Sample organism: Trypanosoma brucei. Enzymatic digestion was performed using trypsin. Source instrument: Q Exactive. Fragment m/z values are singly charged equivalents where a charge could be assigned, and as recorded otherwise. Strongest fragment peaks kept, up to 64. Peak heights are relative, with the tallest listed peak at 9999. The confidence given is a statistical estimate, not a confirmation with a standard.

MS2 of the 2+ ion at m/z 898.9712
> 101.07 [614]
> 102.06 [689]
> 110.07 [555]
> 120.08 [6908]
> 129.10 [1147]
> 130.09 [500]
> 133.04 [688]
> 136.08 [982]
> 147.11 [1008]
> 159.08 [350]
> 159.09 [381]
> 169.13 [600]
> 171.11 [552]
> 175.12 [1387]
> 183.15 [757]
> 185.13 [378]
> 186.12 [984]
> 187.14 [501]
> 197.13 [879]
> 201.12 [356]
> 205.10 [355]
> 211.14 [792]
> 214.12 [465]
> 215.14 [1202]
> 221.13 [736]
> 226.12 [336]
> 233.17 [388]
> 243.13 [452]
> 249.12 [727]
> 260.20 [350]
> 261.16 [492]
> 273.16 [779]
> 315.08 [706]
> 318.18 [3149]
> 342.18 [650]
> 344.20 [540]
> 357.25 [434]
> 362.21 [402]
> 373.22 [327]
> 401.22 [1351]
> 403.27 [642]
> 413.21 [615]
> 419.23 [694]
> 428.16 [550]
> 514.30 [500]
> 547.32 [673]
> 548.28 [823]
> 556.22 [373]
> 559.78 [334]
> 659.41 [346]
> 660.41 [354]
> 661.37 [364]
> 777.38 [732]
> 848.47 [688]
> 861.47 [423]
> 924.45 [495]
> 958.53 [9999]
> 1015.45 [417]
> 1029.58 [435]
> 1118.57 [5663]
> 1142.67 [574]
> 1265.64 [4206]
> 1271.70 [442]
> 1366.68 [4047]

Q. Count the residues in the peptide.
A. Number of residues: 16.

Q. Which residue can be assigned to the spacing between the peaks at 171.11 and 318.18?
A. The residue matching the gap of 147.07 is phenylalanine (F), residue mass 147.07.

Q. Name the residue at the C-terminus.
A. R, arginine.

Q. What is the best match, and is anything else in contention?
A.
1) LGFLTFC[Carbamidomethyl]PSNLGTTIR (confident)

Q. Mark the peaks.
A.
120.08	F immonium
133.04	C(cam) immonium
159.08	int(GT)
171.11	b2
175.12	y1
187.14	int(LT-CO)
197.13	int(LT-H2O)
205.10	int(GF)
215.14	int(LT)
221.13	int(TF-CO)
233.17	int(FL-CO)
249.12	int(TF)
261.16	int(FL)
318.18	b3
344.20	int(FLT-H2O)
362.21	int(FLT)
419.23	int(GFLT)
514.30	b5-H2O
547.32	y5
559.78	y10++
660.41	y6
661.37	b6-H2O
958.53	y9
1118.57	y10
1265.64	y11
1366.68	y12

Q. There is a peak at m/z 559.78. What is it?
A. For m/z 559.78, the assignment is y10++: the last 10 residues (CPSNLGTTIR), charge 2+.

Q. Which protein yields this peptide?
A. Arginine kinase (Tb09.160.4560, Q38EV2), residues 287 to 302; number of other genes with the same peptide: 2.

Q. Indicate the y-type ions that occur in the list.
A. y1, y5, y6, y9, y10, y11 and y12.